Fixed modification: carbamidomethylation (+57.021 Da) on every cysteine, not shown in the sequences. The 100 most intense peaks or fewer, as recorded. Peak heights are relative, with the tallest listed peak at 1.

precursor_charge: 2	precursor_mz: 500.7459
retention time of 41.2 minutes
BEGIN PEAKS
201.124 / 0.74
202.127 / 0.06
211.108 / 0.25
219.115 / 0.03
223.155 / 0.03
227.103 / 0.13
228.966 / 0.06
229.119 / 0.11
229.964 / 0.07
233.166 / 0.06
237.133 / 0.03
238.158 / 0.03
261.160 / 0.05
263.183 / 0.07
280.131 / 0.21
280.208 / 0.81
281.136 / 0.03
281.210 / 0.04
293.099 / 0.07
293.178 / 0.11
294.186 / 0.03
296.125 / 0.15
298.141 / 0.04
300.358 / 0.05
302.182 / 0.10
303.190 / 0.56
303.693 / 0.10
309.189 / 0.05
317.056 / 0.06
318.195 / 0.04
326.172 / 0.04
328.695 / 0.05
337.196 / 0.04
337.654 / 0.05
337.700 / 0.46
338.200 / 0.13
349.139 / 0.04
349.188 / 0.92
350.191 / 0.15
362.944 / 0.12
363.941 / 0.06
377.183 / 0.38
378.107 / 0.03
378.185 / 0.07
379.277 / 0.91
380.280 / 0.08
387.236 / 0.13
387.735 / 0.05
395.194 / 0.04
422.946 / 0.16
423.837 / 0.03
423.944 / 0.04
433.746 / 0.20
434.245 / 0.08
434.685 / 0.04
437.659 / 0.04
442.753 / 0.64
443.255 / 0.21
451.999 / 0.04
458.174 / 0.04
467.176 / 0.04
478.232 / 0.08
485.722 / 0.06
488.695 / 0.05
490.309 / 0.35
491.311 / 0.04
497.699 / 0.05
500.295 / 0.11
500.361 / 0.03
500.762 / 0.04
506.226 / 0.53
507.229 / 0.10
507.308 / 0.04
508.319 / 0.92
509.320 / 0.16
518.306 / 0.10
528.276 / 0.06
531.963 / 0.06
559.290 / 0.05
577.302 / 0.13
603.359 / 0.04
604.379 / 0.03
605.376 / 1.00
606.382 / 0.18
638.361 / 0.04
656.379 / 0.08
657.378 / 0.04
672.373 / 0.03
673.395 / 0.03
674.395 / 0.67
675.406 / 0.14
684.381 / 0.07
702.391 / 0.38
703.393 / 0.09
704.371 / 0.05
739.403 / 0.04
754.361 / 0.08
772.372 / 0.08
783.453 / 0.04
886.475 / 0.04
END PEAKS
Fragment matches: 201.124 is a2; 202.127 is a2 isotope; 211.108 is b2-H2O; 227.103 is int PE; 229.119 is b2; 263.183 is y2-NH3; 280.208 is y2; 281.210 is y2 isotope; 294.186 is y5-H2O 2+; 298.141 is b3-H3PO4; 303.190 is y5 2+; 303.693 is y5 2+ isotope; 326.172 is int PEV; 337.700 is y6-H3PO4 2+; 338.200 is y6-H3PO4 2+ isotope; 378.107 is b3-H2O; 379.277 is y3; 380.280 is y3 isotope; 387.236 is y7-H3PO4 2+; 387.735 is y7-H3PO4 2+ isotope; 395.194 is b4-H3PO4; 490.309 is y4-H2O; 491.311 is y4-H2O isotope; 508.319 is y4; 509.320 is y4 isotope; 605.376 is y5; 606.382 is y5 isotope; 674.395 is y6-H3PO4; 754.361 is y6-H2O; 772.372 is y6
Ranking: {"EVS[+79.9663]PEVVR[+6.0201]": 0.99}
Precursor mass error: +3.9 ppm
Explained intensity: 53%
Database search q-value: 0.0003
Protein: Zinc finger CCCH domain-containing protein 13 (ZC3H13, Q5T200)
Location: 196-203
Species: Homo sapiens
Order not fixed by the main ion series: E1-V2, V7-R8

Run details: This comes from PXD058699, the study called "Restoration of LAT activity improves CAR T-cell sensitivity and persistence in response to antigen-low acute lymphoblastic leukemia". The specimen is from Homo sapiens. Recorded for this sample: strain: Jurkat (CD22BBz CAR clone) co-incubated with NALM6; material: cells; time: 15 min co-incubation; extract: phosphopeptides (TiO2 and Fe-NTA enrichment); fraction: high pH fraction 11. Proteins were proteolysed with trypsin. Mass spectrometer Q Exactive HF-X, fragmentation HCD.